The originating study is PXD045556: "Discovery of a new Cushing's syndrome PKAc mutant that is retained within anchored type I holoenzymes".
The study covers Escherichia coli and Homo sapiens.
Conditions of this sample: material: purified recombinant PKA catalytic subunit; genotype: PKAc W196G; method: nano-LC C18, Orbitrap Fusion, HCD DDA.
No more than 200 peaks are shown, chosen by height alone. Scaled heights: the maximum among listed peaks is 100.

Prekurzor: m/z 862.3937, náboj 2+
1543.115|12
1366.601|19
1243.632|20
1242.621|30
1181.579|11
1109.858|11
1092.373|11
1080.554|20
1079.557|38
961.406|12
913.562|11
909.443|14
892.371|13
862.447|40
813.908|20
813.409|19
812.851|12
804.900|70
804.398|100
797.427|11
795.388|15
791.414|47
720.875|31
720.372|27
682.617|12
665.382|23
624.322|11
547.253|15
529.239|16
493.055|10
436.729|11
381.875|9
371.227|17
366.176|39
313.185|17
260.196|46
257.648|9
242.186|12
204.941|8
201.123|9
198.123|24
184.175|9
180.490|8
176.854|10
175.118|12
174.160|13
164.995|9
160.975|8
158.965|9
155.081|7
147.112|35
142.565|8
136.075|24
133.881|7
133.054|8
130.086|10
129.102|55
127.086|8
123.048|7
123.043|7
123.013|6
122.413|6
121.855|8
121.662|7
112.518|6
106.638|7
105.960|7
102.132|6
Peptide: EGS(ph)KYGIEDYLEIK
ID confidence: secure, 99%
Mods: phosphorylation on S3
Theoretical neutral mass: 1722.7753 Da
Explained intensity: 39%
Cleavages seen: 6 of 13
Order not fixed by the main ion series: E1-K4, G6-I7, E8-D9, Y10-E12
Labelled peaks: 129.102 is y1-H2O, 130.086 is y1-NH3, 136.075 is Imm-Y, 147.112 is y1, 242.186 is y2-H2O, 260.196 is y2, 371.227 is y3-H2O, 547.253 is b5-H3PO4, 665.382 is y5, 720.372 is y12-H3PO4++, 720.875 is y12-H3PO4++ isotope, 813.409 is parent-H3PO4++, 813.908 is parent-H3PO4++ isotope, 909.443 is y7, 1079.557 is y9, 1080.554 is y9 isotope, 1242.621 is y10, 1243.632 is y10 isotope, 1366.601 is b12-H3PO4